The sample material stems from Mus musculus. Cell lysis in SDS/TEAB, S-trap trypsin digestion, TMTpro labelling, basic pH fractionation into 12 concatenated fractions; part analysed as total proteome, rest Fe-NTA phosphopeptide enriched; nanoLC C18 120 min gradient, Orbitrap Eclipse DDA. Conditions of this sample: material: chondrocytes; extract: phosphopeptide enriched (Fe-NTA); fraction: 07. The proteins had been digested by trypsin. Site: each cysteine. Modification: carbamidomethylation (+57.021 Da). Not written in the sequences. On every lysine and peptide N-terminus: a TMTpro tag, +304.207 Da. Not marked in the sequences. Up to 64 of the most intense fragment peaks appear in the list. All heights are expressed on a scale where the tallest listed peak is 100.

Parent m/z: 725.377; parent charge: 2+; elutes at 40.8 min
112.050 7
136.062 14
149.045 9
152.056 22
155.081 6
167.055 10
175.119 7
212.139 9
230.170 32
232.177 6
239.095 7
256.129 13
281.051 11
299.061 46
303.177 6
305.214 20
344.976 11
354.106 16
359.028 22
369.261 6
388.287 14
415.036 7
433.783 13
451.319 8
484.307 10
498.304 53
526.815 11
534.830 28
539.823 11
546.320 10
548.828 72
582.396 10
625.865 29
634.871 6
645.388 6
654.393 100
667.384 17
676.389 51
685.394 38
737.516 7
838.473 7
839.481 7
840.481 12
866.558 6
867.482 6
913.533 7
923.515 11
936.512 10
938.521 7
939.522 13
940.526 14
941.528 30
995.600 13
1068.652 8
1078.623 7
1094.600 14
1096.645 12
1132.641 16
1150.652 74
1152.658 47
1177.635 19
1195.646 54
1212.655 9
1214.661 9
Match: KEETPGT[+79.9663] [0.98]
Matched intensity: 22% | Precursor neutral mass: 1448.739 Da | Specificity: one end was not made by the enzyme | Stretches of unproven order: P5-G6
Fragment ions:
ion	m/z
y3-H3PO4	256.129
whole tag	305.214
y3	354.106
b4-H2O++	539.823
b4++	548.828
b6++	625.865
precursor-H3PO4++	676.389
b1	737.516
b2	866.558
b3	995.600
a4	1068.652
b4	1096.645